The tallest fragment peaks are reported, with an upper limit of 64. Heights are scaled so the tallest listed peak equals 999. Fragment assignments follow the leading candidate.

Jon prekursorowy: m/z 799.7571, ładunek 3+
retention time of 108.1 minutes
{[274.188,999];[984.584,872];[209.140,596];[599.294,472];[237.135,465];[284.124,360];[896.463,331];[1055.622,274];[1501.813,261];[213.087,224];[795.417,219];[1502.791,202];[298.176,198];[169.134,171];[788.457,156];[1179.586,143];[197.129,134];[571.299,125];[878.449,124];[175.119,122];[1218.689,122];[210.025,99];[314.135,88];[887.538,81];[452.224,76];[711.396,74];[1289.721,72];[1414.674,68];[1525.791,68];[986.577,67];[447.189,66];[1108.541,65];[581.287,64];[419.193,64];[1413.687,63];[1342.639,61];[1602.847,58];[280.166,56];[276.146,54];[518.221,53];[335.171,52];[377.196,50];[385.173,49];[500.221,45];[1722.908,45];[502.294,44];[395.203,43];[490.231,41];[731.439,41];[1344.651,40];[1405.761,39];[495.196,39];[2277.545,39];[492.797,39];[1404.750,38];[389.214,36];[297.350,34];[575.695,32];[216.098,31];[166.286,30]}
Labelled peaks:
175.119 → y1 +R
274.188 → y2 +V
389.214 → y3 +D
502.294 → y4 +L
731.439 → y6 +TK
788.457 → y7 +G
887.538 → y8 +V
984.584 → y9 +P
492.797 → y9(2+)
1055.622 → y10 +A
1218.689 → y11 +Y
1289.721 → y12 +A
1404.750 → y13 +D
1501.813 → y14 +P
1602.847 → y15 +T
237.135 → b2 +HV
395.203 → b4 +SA
452.224 → b5 +G
599.294 → b6 +F
795.417 → b8 +PV
896.463 → b9 +T
1108.541 → b11 +PD
1179.586 → b12 +A
1342.639 → b13 +Y
1413.687 → b14 +A
377.196 → b4-H2O
581.287 → b6-H2O
878.449 → b9-H2O
209.140 → a2
571.299 → a6
169.134 → internal PV-CO
197.129 → internal PV
213.087 → internal PD
216.098 → internal SAG
280.166 → internal PVT-H2O
284.124 → internal PDA
298.176 → internal PVT
314.135 → internal TPD
385.173 → internal TPDA
447.189 → internal PDAY
1405.761 → y13 13C
Interpretation: HVSAGFPVTPDAYAPVGTKLDVR [0.99]
Chemical formula: C109H169N29O32 | Calculated mass: 2396.2488 Da | Precursor mass error: +0.3 ppm | Explained intensity: 87% | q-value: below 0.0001 | Protein match: Large ribosomal subunit protein uL3m (LtaPh_2900300, A0A640KS05) | Residues: 207-229 | Taxon: Leishmania tarentolae | Residues whose order the peaks leave open: H1-V2, S3-A4, P7-V8, T18-K19

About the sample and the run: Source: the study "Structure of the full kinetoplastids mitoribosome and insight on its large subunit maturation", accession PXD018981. The study's record names Leishmania tarentolae and Trypanosoma cruzi cruzi. Enzyme: trypsin. Instrument for these spectra: Q Exactive.